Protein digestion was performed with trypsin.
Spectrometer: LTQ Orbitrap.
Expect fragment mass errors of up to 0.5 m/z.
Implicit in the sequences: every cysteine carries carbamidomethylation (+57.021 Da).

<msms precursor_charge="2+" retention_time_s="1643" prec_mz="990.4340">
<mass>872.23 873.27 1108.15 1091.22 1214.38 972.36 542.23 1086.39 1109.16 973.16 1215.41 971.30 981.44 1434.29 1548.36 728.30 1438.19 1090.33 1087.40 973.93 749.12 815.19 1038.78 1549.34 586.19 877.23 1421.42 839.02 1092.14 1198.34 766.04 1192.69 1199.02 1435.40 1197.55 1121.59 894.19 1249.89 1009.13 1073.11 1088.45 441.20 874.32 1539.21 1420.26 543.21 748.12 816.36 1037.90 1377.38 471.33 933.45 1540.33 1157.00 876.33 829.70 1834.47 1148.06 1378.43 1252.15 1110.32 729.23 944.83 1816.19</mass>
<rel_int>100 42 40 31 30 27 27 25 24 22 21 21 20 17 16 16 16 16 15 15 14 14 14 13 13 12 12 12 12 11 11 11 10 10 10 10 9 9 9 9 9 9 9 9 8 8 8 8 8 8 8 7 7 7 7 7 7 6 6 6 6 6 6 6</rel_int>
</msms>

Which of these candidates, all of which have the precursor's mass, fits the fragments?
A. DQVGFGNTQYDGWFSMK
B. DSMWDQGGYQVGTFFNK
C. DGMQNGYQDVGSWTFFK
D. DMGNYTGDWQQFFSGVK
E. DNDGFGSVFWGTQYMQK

It's C: DGMQNGYQDVGSWTFFK. Match counts for b and y ions: 1 for A, 1 for B, 19 for C, 1 for D and 1 for E.

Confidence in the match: almost certain
Marked peaks:
  441.20 y3
  542.23 y4
  543.21 y4 M+1
  586.19 b6-NH3
  728.30 y5
  729.23 y5 M+1
  748.12 b7-H2O
  749.12 b7-NH3
  766.04 b7
  815.19 y6
  816.36 y6 M+1
  829.70 y14-H2O 2+
  839.02 y14 2+
  872.23 y7
  873.27 y7 M+1
  876.33 b8-H2O
  877.23 b8-NH3
  894.19 b8
  971.30 y8
  981.44 parent-H2O 2+
  1009.13 b9
  1086.39 y9
  1087.40 y9 M+1
  1090.33 b10-H2O
  1091.22 b10-NH3
  1092.14 b10-NH3 M+1
  1108.15 b10
  1109.16 b10 M+1
  1148.06 b11-NH3
  1214.38 y10
  1215.41 y10 M+1
  1252.15 b12
  1377.38 y11
  1378.43 y11 M+1
  1420.26 b13-H2O
  1421.42 b13-NH3
  1434.29 y12
  1435.40 y12 M+1
  1438.19 b13
  1539.21 b14
  1540.33 b14 M+1
  1548.36 y13
  1549.34 y13 M+1